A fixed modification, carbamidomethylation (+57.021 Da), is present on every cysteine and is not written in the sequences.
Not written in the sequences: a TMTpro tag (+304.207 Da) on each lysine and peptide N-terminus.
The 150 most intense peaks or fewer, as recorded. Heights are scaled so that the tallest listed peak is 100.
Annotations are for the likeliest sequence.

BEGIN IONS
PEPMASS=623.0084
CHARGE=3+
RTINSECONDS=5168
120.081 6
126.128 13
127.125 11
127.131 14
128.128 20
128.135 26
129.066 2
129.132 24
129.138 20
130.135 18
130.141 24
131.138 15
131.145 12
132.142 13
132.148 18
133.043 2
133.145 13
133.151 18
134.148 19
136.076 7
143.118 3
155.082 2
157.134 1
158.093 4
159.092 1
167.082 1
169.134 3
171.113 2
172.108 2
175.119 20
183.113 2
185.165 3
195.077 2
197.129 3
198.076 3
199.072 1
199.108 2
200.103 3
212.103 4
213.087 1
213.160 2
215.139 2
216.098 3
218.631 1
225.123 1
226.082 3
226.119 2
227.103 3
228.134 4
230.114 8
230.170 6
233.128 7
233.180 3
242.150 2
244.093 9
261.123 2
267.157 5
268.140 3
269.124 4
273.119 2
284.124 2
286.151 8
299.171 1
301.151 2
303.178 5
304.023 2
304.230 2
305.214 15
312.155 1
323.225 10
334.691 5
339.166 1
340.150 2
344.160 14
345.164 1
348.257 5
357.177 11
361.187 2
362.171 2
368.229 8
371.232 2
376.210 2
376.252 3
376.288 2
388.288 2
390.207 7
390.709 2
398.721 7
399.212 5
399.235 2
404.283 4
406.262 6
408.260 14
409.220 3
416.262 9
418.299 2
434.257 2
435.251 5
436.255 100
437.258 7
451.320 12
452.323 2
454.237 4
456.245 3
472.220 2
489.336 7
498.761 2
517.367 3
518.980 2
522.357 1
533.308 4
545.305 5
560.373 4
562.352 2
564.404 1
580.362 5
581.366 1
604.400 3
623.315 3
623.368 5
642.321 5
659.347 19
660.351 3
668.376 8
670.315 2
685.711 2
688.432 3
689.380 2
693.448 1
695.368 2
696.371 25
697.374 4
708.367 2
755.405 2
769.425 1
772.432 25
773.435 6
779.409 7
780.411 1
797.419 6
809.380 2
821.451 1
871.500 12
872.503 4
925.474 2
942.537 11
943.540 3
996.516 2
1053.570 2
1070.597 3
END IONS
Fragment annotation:
- y(1), 175.119
- y(2), 303.178
- y(3), 416.262
- y(4), 545.305
- y(5), 659.347
- y(6), 772.432
- y(7), 871.500
- y(8), 942.537
- y(9), 1070.597
- b(1), 436.255
- b(2), 533.308
- b(3), 696.371
- b(4), 797.419
- b(5), 925.474
- b(6), 996.516
- y(1)-NH3, 158.093
- y(2)-NH3, 286.151
- y(3)-NH3, 399.235
- y(5)-NH3, 642.321
- y(6)-NH3, 755.405
- y(9)-NH3, 1053.570
- b(4)-H2O, 779.409
- a(1), 408.260
- a(3), 668.376
- a(4), 769.425
- int(AV-CO), 143.118
- int(AV), 171.113
- int(QA-CO), 172.108
- int(VI-CO), 185.165
- int(QA), 200.103
- int(TQ-H2O), 212.103
- int(VI), 213.160
- int(NE-CO), 216.098
- int(NE-H2O), 226.082
- int(IN), 228.134
- int(TQ), 230.114
- int(PY-CO), 233.128
- int(IQ), 242.150
- int(NE), 244.093
- int(PY), 261.123
- int(QAV), 299.171
- int(TQA), 301.151
- int(INE-H2O), 339.166
- int(PYT-H2O), 344.160
- int(INE), 357.177
- int(PYT), 362.171
- int(VINE), 456.245
- Imm-Y, 136.076
- cleaved tag, 305.214
- tag reporter, 126.128
- tag reporter, 127.125
- tag reporter, 127.131
- tag reporter, 128.128
- tag reporter, 128.135
- tag reporter, 129.132
- tag reporter, 129.138
- tag reporter, 130.135
- tag reporter, 130.141
- tag reporter, 131.138
- tag reporter, 131.145
- tag reporter, 132.142
- tag reporter, 132.148
- tag reporter, 133.145
- tag reporter, 133.151
- tag reporter, 134.148
- int(PYT-H2O) iso1, 345.164
- b(1) iso1, 437.258
- y(5) iso1, 660.351
- b(3) iso1, 697.374
- y(6) iso1, 773.435
- b(4)-H2O iso1, 780.411
- y(7) iso1, 872.503
- y(8) iso1, 943.540
Assignment: MPYTQAVINEIQR - confident
Mods: only the fixed ones | Calculated mass: 1865.9994 Da | Error: +2.1 ppm | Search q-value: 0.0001 | Measured neutral mass: 1866.003 Da | Order not shown by the fragments: none

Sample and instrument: The sample analysed here came from Rattus norvegicus. Male Wistar rats were fed the direct thyroid toxicant propylthiouracil or the indirect toxicant phenytoin at two doses for 2 or 4 weeks, or 4 weeks plus 2 weeks recovery, with vehicle-diet controls, to study thyroid toxicity by multi-omics. Liver and thyroid proteomes were measured in TMTpro 16-plex mixes, each combining treatment groups, controls and a pooled reference. The runs here are the two fractions of one liver TMT mix. The sample: strain: Wistar (RjHan:WI), male; material: liver; fraction: 2. Digestion enzyme: trypsin. The instrument was Q Exactive HF, and the fragmentation method was HCD.